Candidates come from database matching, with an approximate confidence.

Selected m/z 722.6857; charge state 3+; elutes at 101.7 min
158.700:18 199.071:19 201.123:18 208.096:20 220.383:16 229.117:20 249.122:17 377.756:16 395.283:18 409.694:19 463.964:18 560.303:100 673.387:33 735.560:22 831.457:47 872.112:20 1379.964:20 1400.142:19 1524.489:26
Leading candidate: EVIDQETYDEISALPTSQK
Conf.: 60%
Runners-up: -
Explained peaks: 201.123 a(2) | 229.117 b(2) | 560.303 y(5) | 673.387 y(6) | 831.457 y(8)

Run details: In terms of species, the sample is from Sparus aurata. Sample details: material: liver; trial: overcrowding; time: 54 days. Proteolytic enzyme: trypsin. The instrument used was Q Exactive.